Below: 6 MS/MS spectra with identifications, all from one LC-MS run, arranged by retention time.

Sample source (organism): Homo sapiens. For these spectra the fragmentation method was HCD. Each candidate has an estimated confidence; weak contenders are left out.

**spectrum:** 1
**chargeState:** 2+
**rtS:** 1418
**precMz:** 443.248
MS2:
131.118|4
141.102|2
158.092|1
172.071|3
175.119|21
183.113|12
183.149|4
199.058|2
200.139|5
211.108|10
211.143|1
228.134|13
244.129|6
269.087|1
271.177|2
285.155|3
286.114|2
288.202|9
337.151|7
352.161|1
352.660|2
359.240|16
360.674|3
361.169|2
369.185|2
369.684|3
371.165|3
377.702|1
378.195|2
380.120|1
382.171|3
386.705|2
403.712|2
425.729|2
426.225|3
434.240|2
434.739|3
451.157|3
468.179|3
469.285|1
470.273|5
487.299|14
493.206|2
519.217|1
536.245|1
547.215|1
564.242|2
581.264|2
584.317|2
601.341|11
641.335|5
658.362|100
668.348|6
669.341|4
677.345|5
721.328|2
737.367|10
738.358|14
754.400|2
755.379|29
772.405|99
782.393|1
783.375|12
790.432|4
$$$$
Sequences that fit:
#1 INGNQAIR (prob. 99%)
Modified residues: none
Formula: C36H64N14O12
Source protein: Bcl-2-like protein 15 (BCL2L15, Q5TBC7)
Protein's organism: Homo sapiens
Matched peaks: 175.119 y1; 288.202 y2; 359.240 y3; 487.299 y4; 601.341 y5; 658.362 y6; 772.405 y7; 386.705 y7^2; 228.134 b2; 285.155 b3; 158.092 y1-NH3; 271.177 y2-NH3; 469.285 y4-H2O; 470.273 y4-NH3; 584.317 y5-NH3; 641.335 y6-NH3; 755.379 y7-NH3; 378.195 y7-NH3^2; 211.108 b2-NH3; 382.171 b4-NH3; 581.264 b6-NH3; 200.139 a2; 434.240 parent-H2O^2; 434.739 parent-NH3^2; 172.071 internal-NG; 286.114 internal-NGN; 371.165 internal-GNQA

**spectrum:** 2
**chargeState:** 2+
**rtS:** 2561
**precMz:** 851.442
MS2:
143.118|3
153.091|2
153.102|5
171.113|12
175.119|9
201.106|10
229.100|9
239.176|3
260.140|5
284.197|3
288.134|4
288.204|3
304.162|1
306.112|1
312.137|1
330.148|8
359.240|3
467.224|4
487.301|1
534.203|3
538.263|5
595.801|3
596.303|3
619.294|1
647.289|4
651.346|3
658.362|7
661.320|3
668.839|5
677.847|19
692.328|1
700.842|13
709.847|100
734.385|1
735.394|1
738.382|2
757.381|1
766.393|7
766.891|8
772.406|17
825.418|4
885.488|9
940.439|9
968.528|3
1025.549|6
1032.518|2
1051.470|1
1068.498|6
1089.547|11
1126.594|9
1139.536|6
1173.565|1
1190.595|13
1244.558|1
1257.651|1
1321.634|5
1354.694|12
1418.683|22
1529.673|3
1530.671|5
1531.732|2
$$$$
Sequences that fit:
#1 VAIPMTGM(ox)INGNQAIR (prob. 99%)
Modified residues: oxidation on M8
Formula: C71H124N22O22S2
Source protein: Bcl-2-like protein 15 (BCL2L15, Q5TBC7)
Protein's organism: Homo sapiens
Matched peaks: 175.119 y1; 288.204 y2; 359.240 y3; 487.301 y4; 658.362 y6; 772.406 y7; 885.488 y8; 1032.518 y9; 1089.547 y10; 1190.595 y11; 595.801 y11^2; 1321.634 y12; 661.320 y12^2; 1418.683 y13; 709.847 y13^2; 766.393 y14^2; 171.113 b2; 284.197 b3; 968.528 y9-CH4SO; 1025.549 y10-CH4SO; 1126.594 y11-CH4SO; 1173.565 y11-NH3; 1354.694 y13-CH4SO; 677.847 y13-CH4SO^2; 700.842 y13-H2O^2; 734.385 y14-CH4SO^2; 757.381 y14-H2O^2; 153.102 b2-H2O; 143.118 a2; 201.106 internal-PM-CO; 229.100 internal-PM; 306.112 internal-TGM(ox); 312.137 internal-PMT-H2O; 330.148 internal-PMT; 534.203 internal-PMTGM(ox); 647.289 internal-PMTGM(ox)I; 596.303 y11^2 isotope; 766.891 y14^2 isotope

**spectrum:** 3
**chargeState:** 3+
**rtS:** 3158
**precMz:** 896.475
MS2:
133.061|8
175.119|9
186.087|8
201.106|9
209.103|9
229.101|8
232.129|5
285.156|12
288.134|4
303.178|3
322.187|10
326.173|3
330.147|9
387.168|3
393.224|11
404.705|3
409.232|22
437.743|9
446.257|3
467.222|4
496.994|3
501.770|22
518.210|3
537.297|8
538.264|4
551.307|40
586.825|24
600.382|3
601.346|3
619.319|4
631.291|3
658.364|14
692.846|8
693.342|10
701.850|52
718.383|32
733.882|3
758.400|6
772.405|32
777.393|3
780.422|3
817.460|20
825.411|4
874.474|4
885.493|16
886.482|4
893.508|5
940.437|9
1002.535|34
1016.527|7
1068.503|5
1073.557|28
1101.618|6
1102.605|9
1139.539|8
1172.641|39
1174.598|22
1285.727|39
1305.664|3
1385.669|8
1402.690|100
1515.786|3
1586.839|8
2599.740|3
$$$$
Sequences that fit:
#1 AHIAPEVVGQVAIPMTGMINGNQAIR (prob. 99%)
Modified residues: none
Formula: C116H195N35O34S2
Source protein: Bcl-2-like protein 15 (BCL2L15, Q5TBC7)
Protein's organism: Homo sapiens
Matched peaks: 175.119 y1; 601.346 y5; 658.364 y6; 772.405 y7; 885.493 y8; 1016.527 y9; 1073.557 y10; 1174.598 y11; 1402.690 y13; 701.850 y13^2; 1515.786 y14; 758.400 y14^2; 209.103 b2; 322.187 b3; 393.224 b4; 619.319 b6; 718.383 b7; 817.460 b8; 409.232 b8^2; 874.474 b9; 437.743 b9^2; 1002.535 b10; 501.770 b10^2; 1101.618 b11; 551.307 b11^2; 1172.641 b12; 586.825 b12^2; 1285.727 b13; 1385.669 y13-NH3; 692.846 y13-H2O^2; 693.342 y13-NH3^2; 186.087 internal-GQ; 201.106 internal-PM-CO; 229.101 internal-PM; 285.156 internal-VGQ; 326.173 internal-PEV; 330.147 internal-PMT; 387.168 internal-PMTG; 518.210 internal-PMTGM; 631.291 internal-PMTGMI

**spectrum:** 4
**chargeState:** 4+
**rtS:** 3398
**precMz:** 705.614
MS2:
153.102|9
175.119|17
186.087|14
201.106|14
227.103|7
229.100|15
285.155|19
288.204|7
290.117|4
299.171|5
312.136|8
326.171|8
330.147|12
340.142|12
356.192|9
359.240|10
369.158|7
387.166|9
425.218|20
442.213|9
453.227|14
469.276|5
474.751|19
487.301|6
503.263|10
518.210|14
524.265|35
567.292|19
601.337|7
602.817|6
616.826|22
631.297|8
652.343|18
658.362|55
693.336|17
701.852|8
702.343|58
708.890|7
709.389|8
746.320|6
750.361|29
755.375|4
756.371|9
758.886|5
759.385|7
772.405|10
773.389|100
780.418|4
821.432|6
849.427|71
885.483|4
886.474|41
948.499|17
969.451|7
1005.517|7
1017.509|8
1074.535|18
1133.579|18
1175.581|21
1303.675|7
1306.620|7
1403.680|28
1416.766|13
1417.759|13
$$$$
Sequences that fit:
#1 MAHIAPEVVGQVAIPMTGMIN(deam)GNQAIR (prob. 99%)
Modified residues: deamidation on N21
Formula: C121H203N35O36S3
Source protein: Bcl-2-like protein 15 (BCL2L15, Q5TBC7)
Protein's organism: Homo sapiens
Matched peaks: 175.119 y1; 288.204 y2; 359.240 y3; 487.301 y4; 601.337 y5; 658.362 y6; 773.389 y7; 886.474 y8; 1017.509 y9; 1074.535 y10; 1175.581 y11; 1306.620 y12; 1403.680 y13; 702.343 y13^2; 758.886 y14^2; 340.142 b3; 453.227 b4; 524.265 b5; 750.361 b7; 849.427 b8; 425.218 b8^2; 948.499 b9; 474.751 b9^2; 1005.517 b10; 503.263 b10^2; 1133.579 b11; 567.292 b11^2; 616.826 b12^2; 1303.675 b13; 652.343 b13^2; 1416.766 b14; 708.890 b14^2; 756.371 y7-NH3; 693.336 y13-H2O^2; 821.432 a8; 186.087 internal-GQ; 201.106 internal-PM-CO; 227.103 internal-PE; 229.100 internal-PM; 285.155 internal-VGQ; 290.117 internal-MTG; 299.171 internal-QVA; 312.136 internal-PMT-H2O; 326.171 internal-PEV; 330.147 internal-PMT; 356.192 internal-GQVA; 518.210 internal-PMTGM; 631.297 internal-PMTGMI; 709.389 b14^2 isotope; 759.385 y14^2 isotope; 1417.759 b14 isotope

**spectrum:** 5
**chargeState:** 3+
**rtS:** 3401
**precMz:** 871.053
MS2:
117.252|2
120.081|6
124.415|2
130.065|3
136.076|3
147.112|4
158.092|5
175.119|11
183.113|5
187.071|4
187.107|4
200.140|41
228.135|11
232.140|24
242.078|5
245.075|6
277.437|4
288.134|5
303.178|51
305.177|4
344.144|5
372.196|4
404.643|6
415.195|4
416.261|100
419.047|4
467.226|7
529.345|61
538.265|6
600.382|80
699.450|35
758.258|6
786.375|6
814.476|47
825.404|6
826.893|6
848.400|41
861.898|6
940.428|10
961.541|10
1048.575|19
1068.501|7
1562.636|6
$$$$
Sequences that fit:
#1 (ac)-LC(cam)C(cam)VDEVDSGEPC(cam)SFDVAIIAGR (prob. 99%)
Modified residues: acetylation on the N-terminus, carbamidomethylation on C2, carbamidomethylation on C3 and carbamidomethylation on C13
Formula: C108H171N29O40S3
Source protein: Bcl-2-like protein 15 (BCL2L15, Q5TBC7)
Protein's organism: Homo sapiens
Matched peaks: 175.119 y1; 232.140 y2; 303.178 y3; 416.261 y4; 529.345 y5; 600.382 y6; 699.450 y7; 814.476 y8; 961.541 y9; 1048.575 y10; 1068.501 y20^2; 158.092 y1-NH3; 288.134 a2; 187.071 internal-GE; 245.075 internal-DE; 344.144 internal-VDE; 120.081 imm. F

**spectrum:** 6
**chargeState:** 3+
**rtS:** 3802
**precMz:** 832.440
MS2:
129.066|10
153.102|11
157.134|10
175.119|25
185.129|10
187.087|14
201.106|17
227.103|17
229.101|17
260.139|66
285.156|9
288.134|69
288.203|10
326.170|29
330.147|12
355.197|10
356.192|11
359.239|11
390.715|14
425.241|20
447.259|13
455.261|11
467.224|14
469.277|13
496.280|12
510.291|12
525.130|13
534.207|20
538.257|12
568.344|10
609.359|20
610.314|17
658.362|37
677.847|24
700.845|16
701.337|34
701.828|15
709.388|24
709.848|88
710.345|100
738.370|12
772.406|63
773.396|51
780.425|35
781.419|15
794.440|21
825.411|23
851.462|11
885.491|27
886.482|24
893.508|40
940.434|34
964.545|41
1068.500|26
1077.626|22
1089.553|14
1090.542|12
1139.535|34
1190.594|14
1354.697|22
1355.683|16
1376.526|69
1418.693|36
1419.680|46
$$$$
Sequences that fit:
#1 IAPEVVGQVAIPMTGM(ox)INGNQAIR (prob. 99%)
Modified residues: oxidation on M16
Formula: C107H183N31O33S2
Source protein: Bcl-2-like protein 15 (BCL2L15, Q5TBC7)
Protein's organism: Homo sapiens
Matched peaks: 175.119 y1; 288.203 y2; 359.239 y3; 658.362 y6; 772.406 y7; 885.491 y8; 1089.553 y10; 1190.594 y11; 1418.693 y13; 709.848 y13^2; 185.129 b2; 510.291 b5; 609.359 b6; 794.440 b8; 893.508 b9; 964.545 b10; 1077.626 b11; 1354.697 y13-CH4SO; 677.847 y13-CH4SO^2; 700.845 y13-H2O^2; 701.337 y13-NH3^2; 157.134 a2; 285.156 internal-VGQ; 326.170 internal-PEV; 330.147 internal-PMT; 356.192 internal-GQVA; 425.241 internal-PEVV; 534.207 internal-PMTGM(ox); 710.345 y13^2 isotope